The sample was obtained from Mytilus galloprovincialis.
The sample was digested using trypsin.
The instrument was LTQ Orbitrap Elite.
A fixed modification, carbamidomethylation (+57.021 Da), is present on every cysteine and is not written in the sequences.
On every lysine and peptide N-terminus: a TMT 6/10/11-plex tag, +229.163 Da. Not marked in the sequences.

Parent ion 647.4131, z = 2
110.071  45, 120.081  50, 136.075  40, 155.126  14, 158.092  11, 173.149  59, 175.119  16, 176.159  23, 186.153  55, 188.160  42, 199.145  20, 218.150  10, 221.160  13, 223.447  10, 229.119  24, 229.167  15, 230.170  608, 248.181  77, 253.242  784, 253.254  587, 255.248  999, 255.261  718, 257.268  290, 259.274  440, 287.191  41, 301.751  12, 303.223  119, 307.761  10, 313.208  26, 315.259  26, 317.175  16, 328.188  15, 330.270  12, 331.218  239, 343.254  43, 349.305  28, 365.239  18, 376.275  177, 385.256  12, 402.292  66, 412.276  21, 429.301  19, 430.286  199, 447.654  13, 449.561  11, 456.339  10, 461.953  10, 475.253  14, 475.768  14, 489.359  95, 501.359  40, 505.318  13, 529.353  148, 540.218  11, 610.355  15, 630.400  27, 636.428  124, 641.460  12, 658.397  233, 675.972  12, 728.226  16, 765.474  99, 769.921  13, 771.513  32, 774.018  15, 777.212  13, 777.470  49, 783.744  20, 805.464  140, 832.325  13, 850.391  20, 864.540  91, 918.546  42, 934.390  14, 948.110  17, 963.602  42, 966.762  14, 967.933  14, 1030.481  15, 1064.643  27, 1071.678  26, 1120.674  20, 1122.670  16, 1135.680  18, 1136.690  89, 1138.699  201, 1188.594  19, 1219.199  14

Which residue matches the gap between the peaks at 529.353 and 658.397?
The observed gap, 129.044, agrees with the residue mass of glutamate (E), 129.043.

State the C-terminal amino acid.
Lysine (K)

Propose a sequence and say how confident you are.
TVVEFLK 98%

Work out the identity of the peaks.
* 376.275 = y1
* 489.359 = y2
* 636.428 = y3
* 765.474 = y4
* 864.540 = y5
* 963.602 = y6
* 331.218 = b1
* 430.286 = b2
* 529.353 = b3
* 658.397 = b4
* 805.464 = b5
* 918.546 = b6
* 412.276 = b2-H2O
* 303.223 = a1
* 402.292 = a2
* 501.359 = a3
* 630.400 = a4
* 777.470 = a5
* 328.188 = internal VVE
* 475.253 = internal VVEF
* 120.081 = immonium F
* 230.170 = intact tag